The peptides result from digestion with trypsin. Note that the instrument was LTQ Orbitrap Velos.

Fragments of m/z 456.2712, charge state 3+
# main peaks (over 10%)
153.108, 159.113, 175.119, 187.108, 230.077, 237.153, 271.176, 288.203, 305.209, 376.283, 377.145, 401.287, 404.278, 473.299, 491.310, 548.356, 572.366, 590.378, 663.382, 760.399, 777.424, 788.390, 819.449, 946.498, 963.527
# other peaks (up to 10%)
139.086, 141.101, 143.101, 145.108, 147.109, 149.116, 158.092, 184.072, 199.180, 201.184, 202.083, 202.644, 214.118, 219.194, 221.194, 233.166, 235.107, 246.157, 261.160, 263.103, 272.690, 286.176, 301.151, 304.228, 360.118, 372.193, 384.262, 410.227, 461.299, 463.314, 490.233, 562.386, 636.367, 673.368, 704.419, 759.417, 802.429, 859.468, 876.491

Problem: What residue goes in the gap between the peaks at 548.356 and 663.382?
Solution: It works out to 115.026, which fits aspartate (D) (residue mass 115.027).

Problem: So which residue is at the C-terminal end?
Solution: Arginine (R)

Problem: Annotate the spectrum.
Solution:
158.092 y(1)-NH3
159.113 SV-CO internal
175.119 y(1)
187.108 SV internal
202.083 ND-CO internal
214.118 VN internal
230.077 ND internal
233.166 FI-CO internal
235.107 DF-CO internal
261.160 FI internal
263.103 DF internal
271.176 y(2)-NH3
288.203 y(2)
301.151 SVN internal
376.283 a(1)
377.145 NDF internal
384.262 y(3)-NH3
401.287 y(3)
404.278 b(1)
463.314 a(2)
473.299 b(2)-H2O
491.310 b(2)
548.356 y(4)
562.386 a(3)
572.366 b(3)-H2O
590.378 b(3)
663.382 y(5)
704.419 b(4)
759.417 y(6)-H2O
760.399 y(6)-NH3
777.424 y(6)
802.429 b(5)-NH3
819.449 b(5)
859.468 y(7)-NH3
876.491 y(7)
946.498 y(8)-NH3
963.527 y(8)

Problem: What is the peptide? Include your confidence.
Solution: (+304.21)-VSVNDFIIR
ID confidence: 99%